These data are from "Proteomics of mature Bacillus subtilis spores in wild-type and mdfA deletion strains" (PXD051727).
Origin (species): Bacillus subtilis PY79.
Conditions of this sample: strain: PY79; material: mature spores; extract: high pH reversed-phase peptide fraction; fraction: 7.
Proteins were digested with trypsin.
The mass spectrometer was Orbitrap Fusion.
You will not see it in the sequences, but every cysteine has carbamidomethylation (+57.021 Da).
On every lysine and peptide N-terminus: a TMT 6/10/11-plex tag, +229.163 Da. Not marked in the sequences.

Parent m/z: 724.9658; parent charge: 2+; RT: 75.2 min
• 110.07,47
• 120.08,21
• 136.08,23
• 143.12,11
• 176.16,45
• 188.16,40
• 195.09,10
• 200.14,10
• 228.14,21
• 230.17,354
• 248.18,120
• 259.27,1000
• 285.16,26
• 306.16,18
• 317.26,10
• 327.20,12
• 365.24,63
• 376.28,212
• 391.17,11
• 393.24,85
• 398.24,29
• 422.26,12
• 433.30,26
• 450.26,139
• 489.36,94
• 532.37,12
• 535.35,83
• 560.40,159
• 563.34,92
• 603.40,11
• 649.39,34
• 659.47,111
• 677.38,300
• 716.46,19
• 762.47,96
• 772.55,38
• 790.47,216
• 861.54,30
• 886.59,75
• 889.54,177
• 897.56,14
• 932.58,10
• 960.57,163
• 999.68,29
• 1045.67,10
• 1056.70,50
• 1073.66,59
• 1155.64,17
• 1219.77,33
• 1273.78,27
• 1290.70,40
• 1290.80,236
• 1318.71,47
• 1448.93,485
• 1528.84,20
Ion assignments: 376.28 [y1 +K], 489.36 [y2 +I], 560.40 [y3 +A], 659.47 [y4 +V], 772.55 [y5 +I], 886.59 [y6 +N], 999.68 [y7 +I], 1056.70 [y8 +G], 393.24 [b1 +Y], 450.26 [b2 +G], 563.34 [b3 +I], 677.38 [b4 +N], 790.47 [b5 +I], 889.54 [b6 +V], 960.57 [b7 +A], 1073.66 [b8 +I], 365.24 [a1], 422.26 [a2], 535.35 [a3], 649.39 [a4], 762.47 [a5], 861.54 [a6], 932.58 [a7], 1045.67 [a8], 716.46 [precursor-NH3++], 1448.93 [precursor], 200.14 [internal IN-CO], 228.14 [internal IN], 285.16 [internal GIN], 327.20 [internal NIV], 398.24 [internal GINI], 136.08 [immonium Y], 230.17 [tag ion]
Peptide matches:
1) YGINIVAIK (0.99)
Chemical formula: C63[13C]8H119N13[15N]2O16 | Share of listed intensity explained: 65% | Backbone bonds with an ion: 8 of 8